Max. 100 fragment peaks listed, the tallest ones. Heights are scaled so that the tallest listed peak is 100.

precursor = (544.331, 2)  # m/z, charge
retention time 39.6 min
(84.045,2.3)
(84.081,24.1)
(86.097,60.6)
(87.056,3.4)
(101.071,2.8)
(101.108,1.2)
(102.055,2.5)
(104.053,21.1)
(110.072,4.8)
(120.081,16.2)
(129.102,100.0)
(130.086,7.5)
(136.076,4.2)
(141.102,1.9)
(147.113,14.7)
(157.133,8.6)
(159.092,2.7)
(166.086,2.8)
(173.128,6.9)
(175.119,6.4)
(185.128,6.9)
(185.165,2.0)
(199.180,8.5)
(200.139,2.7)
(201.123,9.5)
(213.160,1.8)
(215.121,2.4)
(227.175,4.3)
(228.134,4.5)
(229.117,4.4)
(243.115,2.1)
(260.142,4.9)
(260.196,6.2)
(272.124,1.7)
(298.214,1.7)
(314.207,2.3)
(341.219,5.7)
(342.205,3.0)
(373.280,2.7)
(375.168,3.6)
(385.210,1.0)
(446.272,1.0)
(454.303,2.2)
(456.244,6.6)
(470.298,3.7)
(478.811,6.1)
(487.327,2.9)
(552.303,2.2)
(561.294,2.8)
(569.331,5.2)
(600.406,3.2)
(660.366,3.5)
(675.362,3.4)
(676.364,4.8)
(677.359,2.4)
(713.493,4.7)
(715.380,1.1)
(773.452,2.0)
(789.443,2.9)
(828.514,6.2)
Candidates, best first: {"MKDLLNLLK": 0.99}
Chemical formula: C49H90N12O13S
Calculated mass: 1086.6471 Da
Matched intensity: 66%
Bonds covered: 8 of 8
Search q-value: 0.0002
Observed mass: 1086.647 Da
Fragment assignments: 84.08 -> imm(K-NH3), 86.10 -> imm(L/I), 87.06 -> imm(N), 101.11 -> imm(K), 104.05 -> imm(M), 129.10 -> y1-H2O+, 130.09 -> y1-NH3+, 147.11 -> y1+, 243.12 -> b2-NH3+, 260.14 -> b2+, 260.20 -> y2+, 341.22 -> internal-LLN, 373.28 -> y3+, 375.17 -> b3+, 454.30 -> internal-LLNL, 456.24 -> internal-DLLN, 470.30 -> y4-NH3+, 478.81 -> y8++, 487.33 -> y4+, 600.41 -> y5+, 713.49 -> y6+, 715.38 -> b6+, 828.51 -> y7+

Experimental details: Protease: trypsin. Instrument of acquisition: Q Exactive.